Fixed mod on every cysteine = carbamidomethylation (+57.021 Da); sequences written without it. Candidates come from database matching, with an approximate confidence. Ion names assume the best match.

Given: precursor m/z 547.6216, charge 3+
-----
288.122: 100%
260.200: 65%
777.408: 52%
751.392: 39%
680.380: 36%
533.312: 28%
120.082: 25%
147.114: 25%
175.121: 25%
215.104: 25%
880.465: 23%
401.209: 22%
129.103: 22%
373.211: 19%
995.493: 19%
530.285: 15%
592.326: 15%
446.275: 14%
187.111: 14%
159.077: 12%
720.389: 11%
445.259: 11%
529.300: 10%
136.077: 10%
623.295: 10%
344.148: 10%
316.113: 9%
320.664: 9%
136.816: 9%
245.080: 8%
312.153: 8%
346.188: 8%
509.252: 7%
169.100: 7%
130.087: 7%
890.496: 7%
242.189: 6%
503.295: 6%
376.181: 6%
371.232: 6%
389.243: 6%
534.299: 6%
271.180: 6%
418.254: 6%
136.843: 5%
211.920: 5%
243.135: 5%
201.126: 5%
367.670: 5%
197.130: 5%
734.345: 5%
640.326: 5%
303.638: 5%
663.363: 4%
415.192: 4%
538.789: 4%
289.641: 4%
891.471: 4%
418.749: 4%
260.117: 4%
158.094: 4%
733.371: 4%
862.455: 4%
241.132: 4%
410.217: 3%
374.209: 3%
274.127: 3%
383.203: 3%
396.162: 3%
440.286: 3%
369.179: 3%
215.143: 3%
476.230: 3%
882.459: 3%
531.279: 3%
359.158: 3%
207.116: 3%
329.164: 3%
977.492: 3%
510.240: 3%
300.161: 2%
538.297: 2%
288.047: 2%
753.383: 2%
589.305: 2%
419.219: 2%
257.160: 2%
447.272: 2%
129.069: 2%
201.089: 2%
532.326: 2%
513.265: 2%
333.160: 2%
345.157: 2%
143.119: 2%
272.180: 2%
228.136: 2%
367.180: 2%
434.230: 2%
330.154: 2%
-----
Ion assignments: y1 +R (175.121) | y3 +NG (346.188) | y4 +V (445.259) | y5 +F (592.326) | y6 +A (663.363) | y7 +G (720.389) | y8 +G (777.408) | y9 +L (890.496) | b5 (396.162) | b6 +L (509.252) | b7 +N (623.295) | b7^2+ (312.153) | b8^2+ +Q (376.181) | y1-17 (158.094) | y3-17 (329.164) | b7-17^2+ (303.638) | b8-18^2+ (367.180) | b8-17^2+ (367.670) | internal GGL (228.136) | internal GGAF (333.160) | Imm-F (120.082)
Peptide call: SGHGGLNQLGGAFVNGR 99%
Modified residues: none | Chemical formula: C69H109N25O22 | Precursor mass error: +15.3 ppm | Explained intensity: 22% | Backbone bonds with an ion: 11 of 16 | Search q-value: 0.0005 | Neutral mass: 1639.843 Da | Order taken from the database: S1-G5, N15-G16

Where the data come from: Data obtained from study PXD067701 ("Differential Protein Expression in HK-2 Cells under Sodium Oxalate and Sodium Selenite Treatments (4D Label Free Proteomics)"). The origin of the sample is Homo sapiens. The sample: strain: HK-2; material: cells. Digestion was done with trypsin. Spectra were recorded on Q Exactive using HCD fragmentation.